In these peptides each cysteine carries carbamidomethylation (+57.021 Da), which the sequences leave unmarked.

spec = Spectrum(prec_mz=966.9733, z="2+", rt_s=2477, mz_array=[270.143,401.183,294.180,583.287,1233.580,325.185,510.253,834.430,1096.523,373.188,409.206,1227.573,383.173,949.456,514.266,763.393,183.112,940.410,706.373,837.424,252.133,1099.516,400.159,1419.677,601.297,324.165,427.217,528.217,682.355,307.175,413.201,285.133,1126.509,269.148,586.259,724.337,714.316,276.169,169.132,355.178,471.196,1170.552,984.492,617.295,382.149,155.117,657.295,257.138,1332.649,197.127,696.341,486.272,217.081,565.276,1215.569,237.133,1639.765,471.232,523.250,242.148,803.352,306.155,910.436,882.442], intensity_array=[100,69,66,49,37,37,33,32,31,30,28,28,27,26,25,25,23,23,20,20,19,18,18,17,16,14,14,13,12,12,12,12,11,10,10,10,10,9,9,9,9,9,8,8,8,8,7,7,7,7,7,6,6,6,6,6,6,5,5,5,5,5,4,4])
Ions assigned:
| m/z | ion |
|---|---|
| 294.18 | y2 |
| 409.21 | y3 |
| 510.25 | y4 |
| 706.37 | y6 |
| 763.39 | y7 |
| 834.43 | y8 |
| 949.46 | y9 |
| 1096.52 | y10 |
| 1233.58 | y11 |
| 617.30 | y11++ |
| 1332.65 | y12 |
| 1419.68 | y13 |
| 183.11 | b2 |
| 270.14 | b3 |
| 401.18 | b4 |
| 514.27 | b5 |
| 601.30 | b6 |
| 837.42 | b8 |
| 984.49 | b9 |
| 1099.52 | b10 |
| 1170.55 | b11 |
| 1227.57 | b12 |
| 1639.77 | b16 |
| 276.17 | y2-H2O |
| 1215.57 | y11-H2O |
| 252.13 | b3-H2O |
| 383.17 | b4-H2O |
| 583.29 | b6-H2O |
| 682.36 | b7-H2O |
| 155.12 | a2 |
| 242.15 | a3 |
| 373.19 | a4 |
| 486.27 | a5 |
| 169.13 | int(PV-CO) |
| 197.13 | int(PV) |
| 217.08 | int(TD) |
| 237.13 | int(VH) |
| 257.14 | int(HF-CO) |
| 285.13 | int(HF) |
| 306.16 | int(SVH-H2O) |
| 324.17 | int(SVH) |
| 325.19 | int(AGPV) |
| 400.16 | int(HFD) |
| 413.20 | int(PVTD) |
| 471.20 | int(HFDA) |
| 471.23 | int(SVHF) |
Putative IDs:
- [Delta:H(2)C(2)]-VGSMISVHFDAGPVTDFK 0.90
Theoretical neutral mass: 1931.9451 Da
Bonds covered: 14 of 17
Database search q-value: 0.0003
Source protein: Glutamate-1-semialdehyde 2,1-aminomutase (hemL, A5FIM3)
Order taken from the database: V1-G2, P13-V14, F17-K18

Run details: The sample is from Flavobacterium johnsoniae UW101. Peptides were produced with trypsin as the protease. Data were collected on Orbitrap Fusion Lumos.